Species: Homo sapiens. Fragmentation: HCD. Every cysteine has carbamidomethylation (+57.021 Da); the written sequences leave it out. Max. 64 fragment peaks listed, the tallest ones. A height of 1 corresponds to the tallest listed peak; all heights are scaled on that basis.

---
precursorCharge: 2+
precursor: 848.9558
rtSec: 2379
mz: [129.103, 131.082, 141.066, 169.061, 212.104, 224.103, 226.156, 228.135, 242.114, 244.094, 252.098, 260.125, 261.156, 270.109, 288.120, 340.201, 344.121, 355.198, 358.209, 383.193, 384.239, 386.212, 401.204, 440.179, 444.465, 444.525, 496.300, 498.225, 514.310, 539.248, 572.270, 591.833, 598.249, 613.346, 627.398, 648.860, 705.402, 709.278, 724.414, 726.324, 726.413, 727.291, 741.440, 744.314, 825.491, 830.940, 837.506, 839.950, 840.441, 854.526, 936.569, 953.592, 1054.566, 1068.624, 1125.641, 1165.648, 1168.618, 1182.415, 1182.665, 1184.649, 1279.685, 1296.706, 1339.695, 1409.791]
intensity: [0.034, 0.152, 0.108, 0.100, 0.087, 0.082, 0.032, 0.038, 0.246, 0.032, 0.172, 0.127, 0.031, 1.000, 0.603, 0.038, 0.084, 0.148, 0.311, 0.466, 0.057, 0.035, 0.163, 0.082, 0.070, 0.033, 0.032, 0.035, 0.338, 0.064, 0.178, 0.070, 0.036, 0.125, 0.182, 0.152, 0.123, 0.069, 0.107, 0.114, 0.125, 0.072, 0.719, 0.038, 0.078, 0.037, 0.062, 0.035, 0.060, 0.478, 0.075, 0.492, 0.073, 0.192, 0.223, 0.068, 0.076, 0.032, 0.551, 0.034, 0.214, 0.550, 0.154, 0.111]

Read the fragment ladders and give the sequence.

The precursor has m/z 848.9558 and charge 2+, which gives a neutral mass of 1695.897 Da.

Reading from the C-terminal end, the y series starts at water plus a proton (19.018):
y2 261.156: +242.138 = maybe E + L/I, or K + N; order not shown
y3 358.209: +97.053 = P
y4 514.310: +156.101 = R
y5 627.398: +113.088 = L/I
y6 741.440: +114.042 = N
y7 854.526: +113.086 = L/I
y8 953.592: +99.066 = V
y9 1068.624: +115.032 = D
y10 1125.641: +57.017 = G
y11 1182.665: +57.024 = G
y12 1296.706: +114.041 = N
y13 1409.791: +113.085 = L/I
From the last y ion up to MH+: 287.11 = maybe T + W; order not shown

The b ions, taken from the N-terminus, build up from a proton (1.007):
b 288.120: +287.113 = maybe T + W; order not shown
b 401.204: +113.084 = L/I
b 572.270: +171.066 = maybe G + N; order not shown
b 744.314: +172.044 = maybe D + G; order not shown
b 1339.695: +595.381 = a gap, left open
Beyond the last b ion, up to the whole peptide (MH+, less water): 339.20 = a gap, left open

These steps get as far as <gap 287.113>LNGGDVLNLRP<gap 242.138>, leaving the gaps open. Any L could be I.

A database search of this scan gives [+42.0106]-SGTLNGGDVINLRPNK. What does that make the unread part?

Gap 287.113 -> [+42.0106]-SGT (287.112)
Gap 242.138 -> NK (242.138)
The whole peptide comes to 1695.890 Da, against 1695.897 measured.

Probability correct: 0.99
Ion assignments: 261.156 = y(2) | 358.209 = y(3) | 514.310 = y(4) | 627.398 = y(5) | 741.440 = y(6) | 854.526 = y(7) | 953.592 = y(8) | 1068.624 = y(9) | 1125.641 = y(10) | 1182.665 = y(11) | 591.833 = y(11)²⁺ | 1296.706 = y(12) | 648.860 = y(12)²⁺ | 1409.791 = y(13) | 705.402 = y(13)²⁺ | 288.120 = b(3) | 401.204 = b(4) | 572.270 = b(6) | 744.314 = b(8) | 1339.695 = b(13) | 129.103 = y(1)-H2O | 340.201 = y(3)-H2O | 496.300 = y(4)-H2O | 724.414 = y(6)-NH3 | 837.506 = y(7)-NH3 | 936.569 = y(8)-NH3 | 1165.648 = y(11)-NH3 | 1279.685 = y(12)-NH3 | 169.061 = b(2)-H2O | 270.109 = b(3)-H2O | 383.193 = b(4)-H2O | 498.225 = b(5)-NH3 | 727.291 = b(8)-NH3 | 260.125 = a(3) | 839.950 = precursor-H2O²⁺ | 840.441 = precursor-NH3²⁺ | 212.104 = int(PN) | 228.135 = int(LN) | 344.121 = int(NGGD) | 384.239 = int(NLR)